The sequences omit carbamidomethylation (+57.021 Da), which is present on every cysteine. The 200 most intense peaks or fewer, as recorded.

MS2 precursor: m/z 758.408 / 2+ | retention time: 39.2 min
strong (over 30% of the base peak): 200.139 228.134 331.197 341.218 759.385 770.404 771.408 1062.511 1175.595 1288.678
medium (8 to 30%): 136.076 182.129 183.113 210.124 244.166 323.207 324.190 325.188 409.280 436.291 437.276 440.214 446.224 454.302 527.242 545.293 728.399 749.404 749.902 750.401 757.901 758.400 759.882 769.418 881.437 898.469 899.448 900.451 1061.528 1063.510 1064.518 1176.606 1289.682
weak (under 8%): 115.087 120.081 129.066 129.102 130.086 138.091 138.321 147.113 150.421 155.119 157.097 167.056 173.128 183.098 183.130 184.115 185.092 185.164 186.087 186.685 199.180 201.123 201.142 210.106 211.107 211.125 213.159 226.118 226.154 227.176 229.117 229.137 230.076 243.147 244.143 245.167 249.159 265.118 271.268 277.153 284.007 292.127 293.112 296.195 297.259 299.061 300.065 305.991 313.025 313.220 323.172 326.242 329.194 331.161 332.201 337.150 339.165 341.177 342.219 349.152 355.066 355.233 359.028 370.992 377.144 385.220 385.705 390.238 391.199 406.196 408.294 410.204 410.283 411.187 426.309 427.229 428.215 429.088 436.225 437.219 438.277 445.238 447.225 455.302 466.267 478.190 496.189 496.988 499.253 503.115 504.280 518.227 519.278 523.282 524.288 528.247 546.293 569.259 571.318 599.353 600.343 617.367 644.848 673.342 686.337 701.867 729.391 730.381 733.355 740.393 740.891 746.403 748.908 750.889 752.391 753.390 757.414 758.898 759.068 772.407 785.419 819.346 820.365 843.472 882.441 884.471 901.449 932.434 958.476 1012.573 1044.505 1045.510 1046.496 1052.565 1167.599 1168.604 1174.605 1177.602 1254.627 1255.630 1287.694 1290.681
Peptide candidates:
1. QVLLYEPQVN(+0.98)SPK 99%
Modified residues: deamidation on N10
Chemical formula: C69H110N16O22
Calculated monoisotopic mass: 1514.7981 Da
Explained intensity: 75%
Cleavages seen: 10 of 12
Organism: Homo sapiens
Precursor neutral mass: 1514.801 Da
Residues the ladder does not order: Q1-V2, P7-Q8
Peak annotations: y1-18 129.102, y1-17 130.086, immonium Y 136.076, y1 147.113, internal SP-28 157.097, internal SP 185.092, internal VL-28 185.164, internal LL-28 199.180, a2 200.139, a2 iso1 201.142, b2-18 210.124, b2-17 211.107, b2-18 iso1 211.125, internal VL 213.159, internal PQ 226.118, y2-18 226.154, internal LL 227.176, b2 228.134, b2 iso1 229.137, y2 244.166, y2 iso1 245.167, internal LY-28 249.159, internal YE-28 265.118, internal LY 277.153, internal YE 293.112, a3 313.220, b3-18 323.207, b3-17 324.190, internal PQV 325.188, internal VLL 326.242, y3 331.197, y3 iso1 332.201, b3 341.218, b3 iso1 342.219, y7^2 385.705, internal LLY 390.238, internal LYE 406.196, a4 426.309, y4-18 428.215, b4-18 436.291, b4-17 437.276, b4-17 iso1 438.277, internal PQVN(+0.98) 440.214, y4 446.224, y4 iso1 447.225, b4 454.302, b4 iso1 455.302, internal YEPQ 518.227, internal LLYE 519.278, internal PQVN(+0.98)S 527.242, internal PQVN(+0.98)S iso1 528.247, y5 545.293, y5 iso1 546.293, b5-18 599.353, b5-17 600.343, b5 617.367, y11^2 644.848, b6-18 728.399, b6 746.403, precursor-18^2 749.404, precursor-18^2 iso1 749.902, precursor-18^2 iso2 750.401, y7-18 752.391, y7-18 iso1 753.390, y7 770.404, y7 iso1 771.408, y7 iso2 772.407, y8-18 881.437, y8-18 iso1 882.441, y8 899.448, y8 iso1 900.451, y8 iso2 901.449, y9-18 1044.505, y9 1062.511, y9 iso1 1063.510, y9 iso2 1064.518, b10-18 1167.599, b10-18 iso1 1168.604, y10 1175.595, y10 iso1 1176.606, y10 iso2 1177.602, b11-18 1254.627, b11-18 iso1 1255.630, y11 1288.678, y11 iso1 1289.682, y11 iso2 1290.681

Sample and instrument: Material from Homo sapiens was analysed. Proteins were subjected to digestion with trypsin. Which fragmentation method? HCD.